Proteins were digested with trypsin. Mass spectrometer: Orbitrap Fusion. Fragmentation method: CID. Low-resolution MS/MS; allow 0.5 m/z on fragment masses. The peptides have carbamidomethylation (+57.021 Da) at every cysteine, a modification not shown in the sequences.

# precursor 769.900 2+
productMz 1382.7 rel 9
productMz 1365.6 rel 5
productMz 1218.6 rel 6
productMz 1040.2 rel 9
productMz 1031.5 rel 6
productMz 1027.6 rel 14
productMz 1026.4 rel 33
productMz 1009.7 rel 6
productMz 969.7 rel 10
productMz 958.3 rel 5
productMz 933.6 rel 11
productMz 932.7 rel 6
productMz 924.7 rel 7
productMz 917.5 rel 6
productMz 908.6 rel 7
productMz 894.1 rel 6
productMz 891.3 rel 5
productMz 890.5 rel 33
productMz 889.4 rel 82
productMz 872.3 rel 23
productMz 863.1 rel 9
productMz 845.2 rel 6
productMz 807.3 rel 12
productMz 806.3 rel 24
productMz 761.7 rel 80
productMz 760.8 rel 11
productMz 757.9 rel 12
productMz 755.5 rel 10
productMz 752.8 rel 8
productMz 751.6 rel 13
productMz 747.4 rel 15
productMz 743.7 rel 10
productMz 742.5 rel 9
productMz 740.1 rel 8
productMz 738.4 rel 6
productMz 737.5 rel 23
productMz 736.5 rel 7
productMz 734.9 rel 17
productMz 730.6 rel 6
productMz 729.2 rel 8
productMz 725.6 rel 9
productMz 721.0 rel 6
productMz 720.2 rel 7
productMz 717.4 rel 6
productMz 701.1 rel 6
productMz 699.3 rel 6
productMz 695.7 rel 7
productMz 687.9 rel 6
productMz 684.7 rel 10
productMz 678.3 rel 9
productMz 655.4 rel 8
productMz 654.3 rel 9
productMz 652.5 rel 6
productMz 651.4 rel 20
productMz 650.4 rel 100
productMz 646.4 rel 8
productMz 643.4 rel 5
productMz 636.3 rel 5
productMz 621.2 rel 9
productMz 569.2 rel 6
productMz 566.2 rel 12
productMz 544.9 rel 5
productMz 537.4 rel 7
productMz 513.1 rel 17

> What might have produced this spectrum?
* RLNEFGGDISQFR (confidence 99%)

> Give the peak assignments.
650.4 -> y5+, 889.4 -> b8+, 761.7 -> prec-NH3++, 890.5 -> b8+ isotope, 1026.4 -> y9+, 872.3 -> b8-NH3+, 651.4 -> y5+ isotope, 513.1 -> b4+, 747.4 -> y6-H2O+, 1027.6 -> y9+ isotope, 760.8 -> prec-H2O++, 1382.7 -> y12+, 537.4 -> y4+, 717.4 -> b6+, 699.3 -> b6-H2O+, 643.4 -> b5-NH3+, 1365.6 -> y12-NH3+

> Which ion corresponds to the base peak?
The peak at m/z 650.4 belongs to y5+, i.e. the last 5 residues (ISQFR), charge 1+.

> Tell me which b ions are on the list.
b4, b6 and b8.

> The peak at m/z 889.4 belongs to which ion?
m/z 889.4 is due to b8+, that is, the first 8 residues (RLNEFGGD), charge 1+.